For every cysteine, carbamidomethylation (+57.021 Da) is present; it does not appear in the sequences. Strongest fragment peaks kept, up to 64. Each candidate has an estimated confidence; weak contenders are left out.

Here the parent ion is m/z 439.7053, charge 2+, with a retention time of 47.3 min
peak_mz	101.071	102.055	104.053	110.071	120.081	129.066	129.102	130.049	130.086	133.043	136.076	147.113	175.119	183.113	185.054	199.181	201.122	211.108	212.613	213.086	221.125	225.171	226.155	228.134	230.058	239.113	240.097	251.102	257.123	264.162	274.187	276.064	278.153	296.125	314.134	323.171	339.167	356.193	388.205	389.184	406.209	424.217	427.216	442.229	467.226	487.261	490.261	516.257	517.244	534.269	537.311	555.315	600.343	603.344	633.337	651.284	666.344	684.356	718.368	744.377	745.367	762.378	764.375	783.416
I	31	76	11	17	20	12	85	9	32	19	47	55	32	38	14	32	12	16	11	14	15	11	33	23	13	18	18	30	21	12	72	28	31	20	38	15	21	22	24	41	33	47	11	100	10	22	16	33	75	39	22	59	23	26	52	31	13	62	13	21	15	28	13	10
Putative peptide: CDLTDVR (90%)
Mods: only the fixed ones
Intensity explained: 11%
Protein match: Ras-related protein Rab-22A (Rab22a, P35285)
Taxon: Mus musculus
Precursor neutral mass: 877.396 Da
Order taken from the database: T4-D5
Peaks accounted for:
| m/z | ion |
|---|---|
| 175.119 | y1 |
| 274.187 | y2 |
| 490.261 | y4 |
| 603.344 | y5 |
| 718.368 | y6 |
| 276.064 | b2 |
| 133.043 | a1 |
Probably mixed in: KPDTIEVQQMK (3+), giving y1 147.113, b2 226.155, y2 278.153, y3 406.209, b4 442.229, y4 534.269, b5 555.315, y5 633.337, b6 684.356, y6 762.378

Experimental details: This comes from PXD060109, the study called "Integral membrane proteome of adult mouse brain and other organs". Organism: Mus musculus. Sample conditions: genotype: wild type; material: kidney; extract: integral membrane fraction (carbonate-extracted); time: adult. Protein digestion was performed with trypsin.